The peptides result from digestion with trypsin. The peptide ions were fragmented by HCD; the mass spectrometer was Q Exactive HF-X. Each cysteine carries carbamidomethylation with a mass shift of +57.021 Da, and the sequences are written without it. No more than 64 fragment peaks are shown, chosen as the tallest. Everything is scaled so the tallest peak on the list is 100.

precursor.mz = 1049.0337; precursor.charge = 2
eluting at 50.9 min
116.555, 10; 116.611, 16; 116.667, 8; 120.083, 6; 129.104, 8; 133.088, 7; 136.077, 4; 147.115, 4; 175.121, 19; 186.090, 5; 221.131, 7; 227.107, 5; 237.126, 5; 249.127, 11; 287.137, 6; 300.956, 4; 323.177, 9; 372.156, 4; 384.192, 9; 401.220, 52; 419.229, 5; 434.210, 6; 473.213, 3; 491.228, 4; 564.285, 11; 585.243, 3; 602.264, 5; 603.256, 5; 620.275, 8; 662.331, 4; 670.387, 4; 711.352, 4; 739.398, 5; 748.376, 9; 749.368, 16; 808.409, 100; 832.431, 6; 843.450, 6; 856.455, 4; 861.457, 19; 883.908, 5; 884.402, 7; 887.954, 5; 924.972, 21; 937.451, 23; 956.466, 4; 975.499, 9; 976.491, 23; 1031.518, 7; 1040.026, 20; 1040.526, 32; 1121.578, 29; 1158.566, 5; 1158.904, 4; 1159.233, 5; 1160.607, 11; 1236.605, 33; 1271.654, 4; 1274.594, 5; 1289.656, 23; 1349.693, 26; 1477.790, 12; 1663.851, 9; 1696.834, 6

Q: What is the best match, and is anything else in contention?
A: FTGQGEKLDALEPFYPER (0.99)

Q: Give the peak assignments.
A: [(175.121, "y1"), (401.220, "y3"), (564.285, "y4"), (711.352, "y5"), (808.409, "y6"), (937.451, "y7"), (1121.578, "y9"), (1236.605, "y10"), (1349.693, "y11"), (1477.790, "y12"), (739.398, "y12^2"), (1663.851, "y14"), (832.431, "y14^2"), (924.972, "y16^2"), (975.499, "y17^2"), (249.127, "b2"), (434.210, "b4"), (491.228, "b5"), (620.275, "b6"), (748.376, "b7"), (861.457, "b8"), (976.491, "b9"), (1160.607, "b11"), (1289.656, "b12"), (1696.834, "b15"), (287.137, "y2-17"), (384.192, "y3-17"), (887.954, "y15-17^2"), (602.264, "b6-18"), (843.450, "b8-18"), (1271.654, "b12-18"), (221.131, "a2"), (1040.026, "parent-18^2"), (1040.526, "parent-17^2"), (186.090, "internal-GQ"), (227.107, "internal-EP"), (372.156, "internal-GQGE"), (120.083, "Imm-F"), (136.077, "Imm-Y")]